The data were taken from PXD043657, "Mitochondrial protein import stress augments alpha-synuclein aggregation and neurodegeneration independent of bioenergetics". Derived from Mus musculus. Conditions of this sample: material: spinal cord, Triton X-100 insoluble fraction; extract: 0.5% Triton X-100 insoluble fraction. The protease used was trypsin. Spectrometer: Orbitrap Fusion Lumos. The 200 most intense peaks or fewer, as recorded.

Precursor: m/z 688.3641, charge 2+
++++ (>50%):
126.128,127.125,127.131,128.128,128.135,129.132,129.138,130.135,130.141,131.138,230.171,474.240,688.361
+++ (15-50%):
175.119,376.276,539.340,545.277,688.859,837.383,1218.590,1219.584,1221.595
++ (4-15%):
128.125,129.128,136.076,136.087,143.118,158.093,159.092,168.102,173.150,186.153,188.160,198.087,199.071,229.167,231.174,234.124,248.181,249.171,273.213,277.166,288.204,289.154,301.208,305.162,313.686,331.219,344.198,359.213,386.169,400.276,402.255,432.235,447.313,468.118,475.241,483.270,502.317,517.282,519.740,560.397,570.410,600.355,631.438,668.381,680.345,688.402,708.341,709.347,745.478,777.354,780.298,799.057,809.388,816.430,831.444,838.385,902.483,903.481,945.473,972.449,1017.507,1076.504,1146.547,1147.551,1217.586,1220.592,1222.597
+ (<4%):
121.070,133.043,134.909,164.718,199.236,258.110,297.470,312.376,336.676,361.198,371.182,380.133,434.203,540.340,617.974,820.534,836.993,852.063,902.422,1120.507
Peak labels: y1+ at 376.276, y2+ at 539.340, y3+ at 668.381, y4+ at 831.444, y5+ at 902.483, y6+ at 1017.507, b1+ at 359.213, b2+ at 474.240, b3+ at 545.277, b4+ at 708.341, b5+ at 837.383, a1+ at 331.219, a3+ at 517.282, a4+ at 680.345, a5+ at 809.388, p++ at 688.361, Imm-Y at 136.076, whole tag at 230.171, reporter ion at 126.128, reporter ion at 127.125, reporter ion at 127.131, reporter ion at 128.125, reporter ion at 128.128, reporter ion at 128.135, reporter ion at 129.128, reporter ion at 129.132, reporter ion at 129.138, reporter ion at 130.135, reporter ion at 130.141, reporter ion at 131.138, whole tag isotope at 231.174, b2+ isotope at 475.241, y2+ isotope at 540.340, p++ isotope at 688.859, b4+ isotope at 709.347, b5+ isotope at 838.385, y5+ isotope at 903.481
Proposed sequence: (tmt)-EDAYEYK(tmt) (99%)
Formula: C57[13C]8H96N10[15N]2O20
Explained intensity: 73%
Source protein: U3 small nucleolar ribonucleoprotein protein MPP10 (Mphosph10, Q810V0)
Protein positions: 450-456
Organism: Mus musculus
Order taken from the database: none
Probably co-isolated: (tmt)-AVAESEEAWR [z=2] - y1+ at 175.119, y2+ at 361.198, b2+ at 400.276, y3+ at 432.235, b4+ at 600.355, y6+ at 777.354, b6+ at 816.430, b7+ at 945.473, y9+ at 1076.504